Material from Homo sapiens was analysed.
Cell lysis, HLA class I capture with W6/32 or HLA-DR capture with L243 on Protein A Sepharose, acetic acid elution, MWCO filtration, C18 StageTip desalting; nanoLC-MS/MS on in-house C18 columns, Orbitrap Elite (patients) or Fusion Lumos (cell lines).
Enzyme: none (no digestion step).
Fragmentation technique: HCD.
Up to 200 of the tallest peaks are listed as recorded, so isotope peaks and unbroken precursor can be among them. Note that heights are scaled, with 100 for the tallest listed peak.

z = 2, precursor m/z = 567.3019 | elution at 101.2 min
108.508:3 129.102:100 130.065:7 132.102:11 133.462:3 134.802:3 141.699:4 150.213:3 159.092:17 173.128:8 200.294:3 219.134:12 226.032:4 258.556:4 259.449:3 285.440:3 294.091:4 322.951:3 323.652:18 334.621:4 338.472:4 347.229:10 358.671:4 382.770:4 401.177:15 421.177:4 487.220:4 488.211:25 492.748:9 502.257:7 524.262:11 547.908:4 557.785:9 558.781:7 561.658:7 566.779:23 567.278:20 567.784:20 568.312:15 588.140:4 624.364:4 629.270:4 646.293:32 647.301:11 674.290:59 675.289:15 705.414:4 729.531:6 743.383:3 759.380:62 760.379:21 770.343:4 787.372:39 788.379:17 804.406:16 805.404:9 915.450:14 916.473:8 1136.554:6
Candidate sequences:
* REDSWLKSL [0.99]
Modifications: none
Formula: C50H80N14O16
Calculated mass: 1132.5877 Da
Matched intensity: 48%
Backbone bonds with an ion: 6 of 8
Source protein: Protein NipSnap homolog 2 (NIPSNAP2, O75323)
Location: 41-49
Neutral mass: 1132.589 Da
Order not shown by the fragments: R1-D3
Peak labels: 132.102 -> y1, 159.092 -> immonium W, 219.134 -> y2, 347.229 -> y3, 401.177 -> b3, 488.211 -> b4, 492.748 -> b8-H2O 2+, 558.781 -> p-NH3 2+, 646.293 -> a5, 647.301 -> a5 iso1, 674.290 -> b5, 675.289 -> b5 iso1, 759.380 -> a6, 760.379 -> a6 iso1, 770.343 -> b6-NH3, 787.372 -> b6, 788.379 -> b6 iso1